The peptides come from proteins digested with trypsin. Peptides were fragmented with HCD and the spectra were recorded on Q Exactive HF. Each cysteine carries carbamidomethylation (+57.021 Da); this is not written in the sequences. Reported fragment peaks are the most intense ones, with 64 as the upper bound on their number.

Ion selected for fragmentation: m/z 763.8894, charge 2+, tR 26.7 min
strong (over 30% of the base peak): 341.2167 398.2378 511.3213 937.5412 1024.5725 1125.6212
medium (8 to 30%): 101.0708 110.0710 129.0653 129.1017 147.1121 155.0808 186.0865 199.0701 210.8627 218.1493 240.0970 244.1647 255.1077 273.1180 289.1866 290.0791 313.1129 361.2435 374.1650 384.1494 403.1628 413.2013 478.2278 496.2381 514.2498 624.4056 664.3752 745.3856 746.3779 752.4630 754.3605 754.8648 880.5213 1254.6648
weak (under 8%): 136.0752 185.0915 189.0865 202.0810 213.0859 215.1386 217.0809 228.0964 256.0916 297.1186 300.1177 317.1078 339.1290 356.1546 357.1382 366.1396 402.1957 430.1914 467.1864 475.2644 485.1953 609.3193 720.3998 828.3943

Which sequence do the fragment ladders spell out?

A neutral mass of 1525.764 Da follows from the precursor at m/z 763.8894 with charge 2+.

The y series is read from the C-terminus and starts from water plus a proton (19.018):
y1 147.1121: +128.0943 = K
y2 244.1647: +97.0526 = P
y3 341.2167: +97.0520 = P
y4 398.2378: +57.0211 = G
y5 511.3213: +113.0835 = L/I
y6 624.4056: +113.0843 = L/I
y7 752.4630: +128.0574 = Q
y8 880.5213: +128.0583 = Q
y9 937.5412: +57.0199 = G
y10 1024.5725: +87.0313 = S
y11 1125.6212: +101.0487 = T
y12 1254.6648: +129.0436 = E
How far from the last y ion to MH+? 272.11 = residues left unassigned

b series | from N-terminus | start H+ (1.007):
b ion 129.0653: +128.0580 = a gap, perhaps Q, or A + G
b ion 186.0865: +57.0212 = G
b ion 273.1180: +87.0315 = S

These singly charged ions give only part of the sequence: [128.0580]GSETSGQQLLGPPK. L stands for leucine or isoleucine, which have the same mass.

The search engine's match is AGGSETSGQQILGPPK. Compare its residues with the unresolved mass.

128.0580: AG, 128.059 by calculation
Its calculated mass is 1525.774 Da, and the precursor gives 1525.764.

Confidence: 0.99
Fragment annotation: {"398.2378": "y(4)", "1024.5725": "y(10)", "341.2167": "y(3)", "1125.6212": "y(11)", "937.5412": "y(9)", "511.3213": "y(5)", "244.1647": "y(2)", "147.1121": "y(1)", "624.4056": "y(6)", "129.0653": "b(2)", "129.1017": "y(1)-H2O", "752.4630": "y(7)", "255.1077": "b(4)-H2O", "384.1494": "b(5)-H2O", "273.1180": "b(4)", "199.0701": "int(SE-H2O)", "1254.6648": "y(12)", "880.5213": "y(8)", "186.0865": "b(3)", "155.0808": "int(GP)", "101.0708": "a(2)", "374.1650": "int(TSGQ)", "217.0809": "int(SE)", "485.1953": "b(6)-H2O", "202.0810": "int(GGS)", "189.0865": "int(TS)"}